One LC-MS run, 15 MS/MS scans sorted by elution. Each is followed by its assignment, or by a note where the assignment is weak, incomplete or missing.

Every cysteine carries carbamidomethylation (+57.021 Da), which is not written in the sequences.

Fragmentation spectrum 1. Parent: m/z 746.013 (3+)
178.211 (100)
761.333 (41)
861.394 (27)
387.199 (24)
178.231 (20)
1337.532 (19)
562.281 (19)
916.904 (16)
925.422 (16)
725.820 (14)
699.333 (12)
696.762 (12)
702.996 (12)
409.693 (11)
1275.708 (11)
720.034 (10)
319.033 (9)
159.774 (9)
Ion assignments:
562.281	y4
699.333	y5 +H
1337.532	y10
725.820	y11++ +I
761.333	y12++ +A
861.394	y14++ +SI
925.422	y15++ +Q
387.199	b3 +SGK(gg)
916.904	y15-NH3++
First choice: SGK(gg)QSIAIDDCTFHQCVR - 90%
Monoisotopic mass: 2235.0161 Da
Backbone bonds with an ion: 7 of 17

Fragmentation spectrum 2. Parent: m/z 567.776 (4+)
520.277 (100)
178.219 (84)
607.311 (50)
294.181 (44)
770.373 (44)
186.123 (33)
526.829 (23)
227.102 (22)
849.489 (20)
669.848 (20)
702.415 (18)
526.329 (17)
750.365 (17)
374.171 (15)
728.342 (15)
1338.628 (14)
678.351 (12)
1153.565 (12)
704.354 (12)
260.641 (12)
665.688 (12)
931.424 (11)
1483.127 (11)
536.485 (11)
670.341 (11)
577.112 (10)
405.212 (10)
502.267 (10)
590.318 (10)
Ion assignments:
294.181	y2 +FK
520.277	y4 +PE
260.641	y4++
607.311	y5 +S
770.373	y6 +Y
186.123	b2 +GK
669.848	b12++
405.212	y3-H2O
502.267	y4-H2O
1338.628	y12-NH3
227.102	int. PE
374.171	int. PEF
728.342	int. PVEK(gg)C
First choice: GKPVEK(gg)CPLSGACYSPEFK - 75% / GK(gg)PVEKCPLSGACYSPEFK - 15%

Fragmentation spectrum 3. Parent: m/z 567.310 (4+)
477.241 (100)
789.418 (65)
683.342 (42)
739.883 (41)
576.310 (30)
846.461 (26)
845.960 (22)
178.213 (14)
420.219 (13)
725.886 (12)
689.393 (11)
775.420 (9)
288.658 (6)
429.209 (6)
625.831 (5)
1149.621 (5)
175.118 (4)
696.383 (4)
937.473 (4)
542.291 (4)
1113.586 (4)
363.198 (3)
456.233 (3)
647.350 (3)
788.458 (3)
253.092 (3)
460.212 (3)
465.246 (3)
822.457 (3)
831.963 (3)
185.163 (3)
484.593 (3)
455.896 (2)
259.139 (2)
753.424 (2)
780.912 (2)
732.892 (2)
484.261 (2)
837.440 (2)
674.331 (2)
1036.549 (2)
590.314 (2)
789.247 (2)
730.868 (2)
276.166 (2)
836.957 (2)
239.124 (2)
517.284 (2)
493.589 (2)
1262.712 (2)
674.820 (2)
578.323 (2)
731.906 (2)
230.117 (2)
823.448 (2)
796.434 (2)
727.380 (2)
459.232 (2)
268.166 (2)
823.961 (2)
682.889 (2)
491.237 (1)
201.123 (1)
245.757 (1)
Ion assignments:
175.118	y1 +R
276.166	y2 +T
363.198	y3 +S
420.219	y4 +G
477.241	y5 +G
239.124	y5++
576.310	y6 +V
288.658	y6++
689.393	y7 +L
788.458	y8 +V
429.209	b3 +DAK(gg)
542.291	b4 +L
1113.586	b9
625.831	b10++ +H
683.342	b11++ +D
455.896	b11+++
739.883	b12++ +I
493.589	b12+++
789.418	b13++ +V
845.960	b14++ +L
259.139	y2-NH3
459.232	y5-H2O
460.212	y5-NH3
230.117	y5-H2O++
732.892	y14-NH3++
674.331	b11-H2O++
674.820	b11-NH3++
730.868	b12-H2O++
780.912	b13-NH3++
836.957	b14-H2O++
837.440	b14-NH3++
253.092	int. HD
465.246	int. HDIV
456.233	b11+++ 13C
846.461	b14++ 13C
First choice: DAK(gg)LDKSQIHDIVLVGGSTR - 99%
Monoisotopic mass: 2265.2077 Da
Backbone bonds with an ion: 13 of 19

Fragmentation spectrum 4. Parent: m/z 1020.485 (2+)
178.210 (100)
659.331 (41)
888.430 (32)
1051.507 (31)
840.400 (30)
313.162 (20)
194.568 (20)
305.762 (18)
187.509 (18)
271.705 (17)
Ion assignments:
659.331	y5
888.430	y7 +TQ
1051.507	y8 +Y
840.400	y12-NH3++
First choice: DVEQQFK(gg)YTQPNICR - 60% / another sequence or form - 40%

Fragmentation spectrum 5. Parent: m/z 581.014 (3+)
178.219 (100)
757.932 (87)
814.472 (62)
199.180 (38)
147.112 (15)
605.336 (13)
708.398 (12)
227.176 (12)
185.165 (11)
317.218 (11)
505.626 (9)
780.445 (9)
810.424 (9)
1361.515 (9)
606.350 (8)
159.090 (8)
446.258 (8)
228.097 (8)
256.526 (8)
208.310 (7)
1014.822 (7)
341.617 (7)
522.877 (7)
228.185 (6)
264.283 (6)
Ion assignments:
147.112	y1 +K
317.218	y3 +GI
446.258	y4 +E
708.398	y11++
757.932	y12++ +V
505.626	y12+++
814.472	y13++ +L
227.176	b2 +IL
199.180	a2
First choice: ILVK(gg)RDELTLEGIK - 90%
Monoisotopic mass: 1740.0145 Da
Backbone bonds with an ion: 6 of 13

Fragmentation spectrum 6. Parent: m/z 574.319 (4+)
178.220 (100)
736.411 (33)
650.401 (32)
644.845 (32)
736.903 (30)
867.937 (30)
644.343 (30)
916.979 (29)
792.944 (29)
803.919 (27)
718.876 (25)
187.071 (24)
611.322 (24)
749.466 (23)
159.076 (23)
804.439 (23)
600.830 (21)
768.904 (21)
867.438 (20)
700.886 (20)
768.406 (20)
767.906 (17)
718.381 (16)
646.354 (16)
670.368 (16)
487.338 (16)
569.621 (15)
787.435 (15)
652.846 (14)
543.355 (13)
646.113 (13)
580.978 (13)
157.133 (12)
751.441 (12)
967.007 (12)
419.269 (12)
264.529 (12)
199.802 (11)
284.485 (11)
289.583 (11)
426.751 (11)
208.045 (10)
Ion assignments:
787.435	y7
600.830	y10++ +GNK(gg)
644.343	y11++ +S
700.886	y12++ +L
736.411	y13++ +A
792.944	y14++ +I
611.322	b6
644.845	y11++ 13C
First choice: QASPNIVIALSGNK(gg)ADLANKR - 80% / QASPNIVIALSGNKADLANK(gg)R - 10%

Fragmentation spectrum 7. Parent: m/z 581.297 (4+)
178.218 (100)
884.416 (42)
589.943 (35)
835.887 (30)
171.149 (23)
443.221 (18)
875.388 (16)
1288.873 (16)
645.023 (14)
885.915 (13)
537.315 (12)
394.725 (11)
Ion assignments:
443.221	y3 +HMR
835.887	y13++
884.416	y14++ +P
589.943	y14+++
171.149	a2
First choice: VVVSGLPPSGSWQDLK(gg)DHMR - 60% / another sequence or form - 40%

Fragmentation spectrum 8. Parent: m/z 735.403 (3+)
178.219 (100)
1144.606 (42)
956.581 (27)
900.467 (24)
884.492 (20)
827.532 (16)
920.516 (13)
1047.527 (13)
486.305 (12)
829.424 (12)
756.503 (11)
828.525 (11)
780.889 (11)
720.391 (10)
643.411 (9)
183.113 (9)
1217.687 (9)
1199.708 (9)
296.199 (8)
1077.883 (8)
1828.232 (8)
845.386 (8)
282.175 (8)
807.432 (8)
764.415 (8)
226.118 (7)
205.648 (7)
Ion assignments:
643.411	y5
756.503	y6 +L
827.532	y7 +A
956.581	y8 +E
807.432	y13++
829.424	b14-NH3++
First choice: YKADLATDQK(gg)EALLELLR - 65% / YK(gg)ADLATDQKEALLELLR - 25%

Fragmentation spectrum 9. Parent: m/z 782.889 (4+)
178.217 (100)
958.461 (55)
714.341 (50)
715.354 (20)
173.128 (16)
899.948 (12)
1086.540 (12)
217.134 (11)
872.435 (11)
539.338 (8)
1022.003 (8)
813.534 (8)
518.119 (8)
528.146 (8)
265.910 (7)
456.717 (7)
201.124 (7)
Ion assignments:
714.341	y7
958.461	y9 +PF
1086.540	y10 +Q
201.124	b2 +SI
872.435	b7
899.948	b15++
1022.003	b17++ +PF
173.128	a2
First choice: SINK(gg)LDSPDPFKLNDPFQPFPGNDSPK - 45% / SINKLDSPDPFK(gg)LNDPFQPFPGNDSPK - 15% / another sequence or form - 40%

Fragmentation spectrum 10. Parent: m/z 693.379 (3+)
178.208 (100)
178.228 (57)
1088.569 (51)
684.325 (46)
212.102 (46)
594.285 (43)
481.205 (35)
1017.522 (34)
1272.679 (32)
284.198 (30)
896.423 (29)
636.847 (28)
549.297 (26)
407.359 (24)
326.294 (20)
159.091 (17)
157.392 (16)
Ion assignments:
1017.522	y9
1088.569	y10 +A
1272.679	y12 +AL
636.847	y12++
481.205	b5
594.285	b6 +I
284.198	int. VIA
First choice: (pyro)-QASPNIVIALAGNKADLASK(gg) - 50% / (pyro)-QASPNIVIALAGNK(gg)ADLASK - 40%

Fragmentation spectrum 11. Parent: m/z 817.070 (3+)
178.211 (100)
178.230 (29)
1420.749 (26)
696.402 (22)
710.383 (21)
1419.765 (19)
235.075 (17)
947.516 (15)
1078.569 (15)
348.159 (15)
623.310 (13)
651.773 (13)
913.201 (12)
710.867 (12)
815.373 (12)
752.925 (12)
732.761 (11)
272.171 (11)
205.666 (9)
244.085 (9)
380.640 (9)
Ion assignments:
1078.569	y9
1419.765	y12 +PML
710.383	y12++
235.075	b2 +M(ox)S
348.159	b3 +L
First choice: M(ox)SLFYAEATPMLK(gg)TLSDATTK - 55% / another sequence or form - 45%

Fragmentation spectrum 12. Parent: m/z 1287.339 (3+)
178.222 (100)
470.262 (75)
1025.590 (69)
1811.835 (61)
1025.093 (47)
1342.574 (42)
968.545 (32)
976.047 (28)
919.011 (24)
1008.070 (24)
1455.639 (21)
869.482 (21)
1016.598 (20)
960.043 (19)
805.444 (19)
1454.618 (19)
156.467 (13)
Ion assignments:
470.262	y4
1454.618	y13
1811.835	y16 +PFL
805.444	b15++
869.482	b16++ +Q
919.011	b17++ +V
968.545	b18++ +V
1025.093	b19++ +I
960.043	b18-NH3++
1025.590	b19++ 13C
First choice: K(gg)PLLESGTLGTKGNVQVVIPFLTESYSSSQDPPEK - 45% / KPLLESGTLGTK(gg)GNVQVVIPFLTESYSSSQDPPEK - 15% / another sequence or form - 40%

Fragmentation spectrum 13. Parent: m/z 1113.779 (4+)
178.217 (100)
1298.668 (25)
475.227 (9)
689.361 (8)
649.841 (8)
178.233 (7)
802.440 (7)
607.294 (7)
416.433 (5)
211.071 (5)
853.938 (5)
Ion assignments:
475.227	y4
689.361	y6 +TI
802.440	y7 +I
1298.668	y12
649.841	y12++
607.294	b5
First choice: LCYVALDFEQEM(ox)ATAASSSSLEK(gg)SYELPDGQVITIGNER - 60% / another sequence or form - 40%

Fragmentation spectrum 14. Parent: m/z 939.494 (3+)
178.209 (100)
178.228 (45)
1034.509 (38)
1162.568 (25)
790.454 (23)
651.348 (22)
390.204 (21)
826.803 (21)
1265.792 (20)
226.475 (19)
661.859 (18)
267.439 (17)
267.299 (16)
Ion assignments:
790.454	y8
1034.509	y10 +ED
1162.568	y11 +Q
390.204	b3 +EFL
First choice: EFLLIFHK(gg)AAAGELQEDSGLMALAK - 60% / another sequence or form - 40%

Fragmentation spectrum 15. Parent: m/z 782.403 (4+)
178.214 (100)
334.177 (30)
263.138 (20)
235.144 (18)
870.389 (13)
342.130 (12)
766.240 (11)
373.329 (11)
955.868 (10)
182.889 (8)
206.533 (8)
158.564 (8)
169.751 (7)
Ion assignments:
870.389	y7
263.138	b2 +VY
334.177	b3 +A
235.144	a2
342.130	int. PED
First choice: VYALPEDLVEVKPK(gg)MVMTVFACLM(ox)GR - 30% / VYALPEDLVEVK(gg)PKMVMTVFACLM(ox)GR - 25% / another sequence or form - 45%

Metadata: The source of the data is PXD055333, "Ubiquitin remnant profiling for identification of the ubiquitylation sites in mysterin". Organism: Homo sapiens. The sample: strain: HEK293T; material: cells; genotype: mysterin RING finger and ATPase mutant (H4014N/K2426A/K2775A) overexpression; extract: K-ε-GG ubiquitin remnant peptide enrichment. Digest: trypsin. The fragmentation method was HCD, and the measurements were made on Orbitrap Fusion Lumos.